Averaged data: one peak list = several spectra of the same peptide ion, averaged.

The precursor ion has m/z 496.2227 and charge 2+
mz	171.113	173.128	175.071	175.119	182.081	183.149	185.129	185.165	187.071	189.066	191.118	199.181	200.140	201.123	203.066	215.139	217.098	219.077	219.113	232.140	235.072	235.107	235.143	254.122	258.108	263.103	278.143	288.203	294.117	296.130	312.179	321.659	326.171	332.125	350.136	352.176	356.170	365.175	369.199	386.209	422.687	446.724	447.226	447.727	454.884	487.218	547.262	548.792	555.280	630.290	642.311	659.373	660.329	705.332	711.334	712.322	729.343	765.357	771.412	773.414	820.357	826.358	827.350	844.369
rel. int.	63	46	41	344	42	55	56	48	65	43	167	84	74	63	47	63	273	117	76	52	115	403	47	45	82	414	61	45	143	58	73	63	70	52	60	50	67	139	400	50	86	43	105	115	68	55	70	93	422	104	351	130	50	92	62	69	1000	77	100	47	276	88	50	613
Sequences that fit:
1) FDSSWGHR, probability 0.99
Mods: none; Bonds covered: 7 of 7; Source protein: Phosphopentomutase (deoB, P0A6K6); Residues: 305-312
Annotation: internal-SS (175.071) | y1 (175.119) | internal-DS (203.066) | a2 (235.107) | b2 (263.103) | y4++ (278.143) | y2 (312.179) | y5++ (321.659) | b3-H2O (332.125) | b3 (350.136) | y3-NH3 (352.176) | y6-H2O++ (356.170) | y6++ (365.175) | y3 (369.199) | y7++ (422.687) | p-H2O++ (487.218) | y4 (555.280) | y5 (642.311) | y6-H2O (711.334) | y6-NH3 (712.322) | y6 (729.343) | y7-H2O (826.358) | y7-NH3 (827.350) | y7 (844.369)

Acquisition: Source organism: Escherichia coli. MS/MS fragmentation: HCD.